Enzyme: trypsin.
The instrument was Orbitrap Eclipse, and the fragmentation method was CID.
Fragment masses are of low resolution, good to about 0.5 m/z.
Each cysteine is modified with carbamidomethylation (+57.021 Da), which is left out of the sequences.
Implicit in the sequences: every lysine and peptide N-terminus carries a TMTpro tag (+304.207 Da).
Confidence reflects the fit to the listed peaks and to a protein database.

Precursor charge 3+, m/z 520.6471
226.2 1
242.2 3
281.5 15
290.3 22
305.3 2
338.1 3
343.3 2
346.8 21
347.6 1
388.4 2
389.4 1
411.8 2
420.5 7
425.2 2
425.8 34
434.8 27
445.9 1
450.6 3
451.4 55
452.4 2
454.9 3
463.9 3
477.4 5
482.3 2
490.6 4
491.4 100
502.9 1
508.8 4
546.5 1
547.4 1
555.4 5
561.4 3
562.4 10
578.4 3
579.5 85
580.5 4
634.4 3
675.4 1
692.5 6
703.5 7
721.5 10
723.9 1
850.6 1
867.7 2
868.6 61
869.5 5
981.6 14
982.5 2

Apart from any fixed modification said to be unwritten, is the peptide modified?
No, nothing to report.

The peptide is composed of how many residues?
It has 8 residues.

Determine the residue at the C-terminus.
K (lysine).

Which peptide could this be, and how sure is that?
1) ELSSFIQK (99%)

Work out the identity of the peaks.
451.4 (y1) | 579.5 (y2) | 290.3 (y2++) | 692.5 (y3) | 346.8 (y3++) | 420.5 (y4++) | 463.9 (y5++) | 547.4 (b2) | 634.4 (b3) | 721.5 (b4) | 868.6 (b5) | 434.8 (b5++) | 981.6 (b6) | 491.4 (b6++) | 561.4 (y2-H2O) | 562.4 (y2-NH3) | 454.9 (y5-H2O++) | 703.5 (b4-H2O) | 425.8 (b5-H2O++) | 452.4 (y1 isotope) | 580.5 (y2 isotope) | 869.5 (b5 isotope) | 982.5 (b6 isotope)

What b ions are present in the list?
b2, b3, b4, b5 and b6.

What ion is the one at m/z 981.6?
That peak, m/z 981.6, is b6: the first 6 residues (ELSSFI), charge 1+.

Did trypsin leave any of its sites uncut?
Count: 0.

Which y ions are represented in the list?
y1, y2, y3, y4 and y5.